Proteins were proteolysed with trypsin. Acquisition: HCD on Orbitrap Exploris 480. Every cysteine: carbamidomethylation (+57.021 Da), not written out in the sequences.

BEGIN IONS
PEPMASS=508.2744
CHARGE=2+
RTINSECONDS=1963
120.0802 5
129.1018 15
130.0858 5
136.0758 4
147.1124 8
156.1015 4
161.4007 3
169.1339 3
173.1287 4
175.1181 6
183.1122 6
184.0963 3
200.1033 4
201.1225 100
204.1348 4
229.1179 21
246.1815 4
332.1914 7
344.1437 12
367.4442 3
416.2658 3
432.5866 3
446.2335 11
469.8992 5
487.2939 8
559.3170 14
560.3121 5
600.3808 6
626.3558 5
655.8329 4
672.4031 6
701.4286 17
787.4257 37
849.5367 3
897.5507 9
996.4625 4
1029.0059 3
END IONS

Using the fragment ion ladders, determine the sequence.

Precursor (2+) at m/z 508.2744: neutral mass 1014.534 Da.

y series, reading in from the C-terminus, initial value water plus a proton (19.018):
y1 147.1124: +128.0946 = K
y2 204.1348: +57.0224 = G
y? 332.1914: +128.0566 = tentatively Q, or A + G, order unknown
y? 446.2335: +114.0421 = N
y? 559.3170: +113.0835 = L/I
y? 672.4031: +113.0861 = L/I
y? 787.4257: +115.0226 = D
Step from the last y ion to MH+: 228.12 = tentatively D + L/I, or E + V, order unknown

With a proton (1.007) as the starting point, the b ladder from the N-terminus reads:
b2 229.1179: +228.1106 = tentatively D + L/I, or E + V, or M + P, order unknown
b3 344.1437: +115.0258 = D

From these steps alone: {228.1106}DLLN{128.0566}GK. Mass does not tell L from I, so L stands for either.

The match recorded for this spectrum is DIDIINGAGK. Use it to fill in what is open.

DI accounts for the 228.1106 gap (calc. 228.111).
GA accounts for the 128.0566 gap (calc. 128.059).
The peptide's calculated mass is 1014.535 Da.

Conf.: 99%
Peak assignments: y1-H2O (129.1018) | y1-NH3 (130.0858) | y1 (147.1124) | a2 (201.1225) | y2 (204.1348) | b2 (229.1179) | y4 (332.1914) | b3 (344.1437) | y5 (446.2335) | y6 (559.3170) | y7 (672.4031) | y8 (787.4257)